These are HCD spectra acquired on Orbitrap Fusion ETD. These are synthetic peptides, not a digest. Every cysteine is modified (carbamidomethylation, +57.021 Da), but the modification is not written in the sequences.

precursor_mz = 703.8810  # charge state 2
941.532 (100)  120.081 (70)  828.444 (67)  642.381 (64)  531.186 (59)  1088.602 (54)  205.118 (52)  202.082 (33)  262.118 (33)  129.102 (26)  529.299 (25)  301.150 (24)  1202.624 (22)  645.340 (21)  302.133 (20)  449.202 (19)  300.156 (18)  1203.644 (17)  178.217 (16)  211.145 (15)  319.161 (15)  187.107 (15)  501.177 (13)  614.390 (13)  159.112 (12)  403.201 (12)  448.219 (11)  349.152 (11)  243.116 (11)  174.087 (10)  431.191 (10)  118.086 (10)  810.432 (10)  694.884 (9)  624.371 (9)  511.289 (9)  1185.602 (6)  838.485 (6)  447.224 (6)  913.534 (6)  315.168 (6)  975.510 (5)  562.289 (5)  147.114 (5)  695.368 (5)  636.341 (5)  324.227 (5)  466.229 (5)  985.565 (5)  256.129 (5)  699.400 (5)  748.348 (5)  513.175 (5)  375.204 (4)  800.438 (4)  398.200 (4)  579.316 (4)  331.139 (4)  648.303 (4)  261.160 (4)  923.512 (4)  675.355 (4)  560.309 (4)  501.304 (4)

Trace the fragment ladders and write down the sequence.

The precursor sits at m/z 703.8810 with charge 2+, so the neutral mass is 1405.747 Da.

The y series is read from the C-terminus and starts from water plus a proton (19.018):
y1 118.086: +99.068 = V
y2 205.118: +87.032 = S
y3 319.161: +114.043 = N
y4 466.229: +147.068 = F
y5 579.316: +113.087 = L/I
The gap from the last y ion to the whole peptide (MH+) is 827.44, which corresponds to a gap, not read here

Take a proton (1.007) as the start and read the b series from the N-terminus:
b 315.168: +314.161 = maybe K + W; order not shown
b 529.299: +214.131 = maybe L/I + T; order not shown
b 642.381: +113.082 = L/I
b 699.400: +57.019 = G
b 828.444: +129.044 = E
b 941.532: +113.088 = L/I
b 1088.602: +147.070 = F
Remaining mass between the last b ion and MH+ - H2O: 300.14 = maybe H + Y, or N + W; order not shown

Partial sequence: <314.161><214.131>LGELFNSV. L stands for leucine or isoleucine, which have the same mass.

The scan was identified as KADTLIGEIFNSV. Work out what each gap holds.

314.161: KAD, 314.159 by calculation
214.131: TL, 214.132 by calculation
Peptide mass: 1405.745 Da (calculated).

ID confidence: secure
Peak labels: 118.086 (y1); 120.081 (imm. F); 174.087 (int. NS-CO); 187.107 (y2-H2O); 202.082 (int. NS); 205.118 (y2); 261.160 (int. IF); 262.118 (int. FN); 300.156 (int. IGE); 301.150 (y3-H2O); 302.133 (y3-NH3); 315.168 (b3); 319.161 (y3); 331.139 (int. FNS-H2O); 349.152 (int. FNS); 375.204 (int. IFN); 398.200 (b4-H2O); 447.224 (int. GEIF); 448.219 (y4-H2O); 449.202 (y4-NH3); 466.229 (y4); 501.304 (a5); 511.289 (b5-H2O); 529.299 (b5); 562.289 (y5-NH3); 579.316 (y5); 614.390 (a6); 624.371 (b6-H2O); 636.341 (b12-H2O²⁺); 642.381 (b6); 645.340 (b12²⁺); 695.368 (parent-NH3²⁺); 699.400 (b7); 748.348 (y7-NH3); 810.432 (b8-H2O); 828.444 (b8); 913.534 (a9); 923.512 (b9-H2O); 941.532 (b9); 1088.602 (b10); 1185.602 (b11-NH3)